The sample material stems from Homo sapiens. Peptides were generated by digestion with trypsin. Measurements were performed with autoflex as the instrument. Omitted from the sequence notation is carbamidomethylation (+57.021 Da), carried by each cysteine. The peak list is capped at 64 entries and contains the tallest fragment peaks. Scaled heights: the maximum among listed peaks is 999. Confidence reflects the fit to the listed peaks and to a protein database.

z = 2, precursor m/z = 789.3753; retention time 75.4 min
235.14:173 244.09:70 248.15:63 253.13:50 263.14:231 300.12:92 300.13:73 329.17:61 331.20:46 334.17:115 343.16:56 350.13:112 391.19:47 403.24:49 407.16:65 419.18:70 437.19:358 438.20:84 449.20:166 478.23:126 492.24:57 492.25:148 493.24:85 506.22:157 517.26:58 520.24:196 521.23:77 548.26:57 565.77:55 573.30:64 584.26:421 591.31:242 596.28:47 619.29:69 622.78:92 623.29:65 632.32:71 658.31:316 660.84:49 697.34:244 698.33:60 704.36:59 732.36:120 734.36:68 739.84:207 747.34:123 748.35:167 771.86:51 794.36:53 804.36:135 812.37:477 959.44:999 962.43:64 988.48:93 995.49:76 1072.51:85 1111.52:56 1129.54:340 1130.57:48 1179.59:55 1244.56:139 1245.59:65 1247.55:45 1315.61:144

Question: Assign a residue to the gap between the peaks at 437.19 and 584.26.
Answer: They sit 147.07 apart, and that matches phenylalanine (F) (residue mass 147.07).

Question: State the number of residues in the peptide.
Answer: Length: 14 residues.

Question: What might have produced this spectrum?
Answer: VYADGIFDLFHSGH (secure)

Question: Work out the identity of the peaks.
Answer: 300.13 is y3 +SGH; 437.19 is y4 +H; 584.26 is y5 +F; 697.34 is y6 +L; 812.37 is y7 +D; 959.44 is y8 +F; 1072.51 is y9 +I; 1129.54 is y10 +G; 1244.56 is y11 +D; 622.78 is y11++; 1315.61 is y12 +A; 658.31 is y12++; 739.84 is y13++ +Y; 263.14 is b2 +VY; 334.17 is b3 +A; 449.20 is b4 +D; 506.22 is b5 +G; 419.18 is y4-H2O; 794.36 is y7-H2O; 1111.52 is y10-H2O; 235.14 is a2; 478.23 is a5; 244.09 is internal ADG

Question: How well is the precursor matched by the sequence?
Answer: By calculation the m/z is 789.3728, which means an error of +3.2 ppm.

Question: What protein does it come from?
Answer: Choline-phosphate cytidylyltransferase A (PCYT1A, P49585), residues 79 to 92 (not unique: other genes encoding it, 1).

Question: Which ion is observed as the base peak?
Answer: The m/z 959.44 peak is y8, meaning the last 8 residues (FDLFHSGH), charge 1+.

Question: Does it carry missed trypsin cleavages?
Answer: It has none.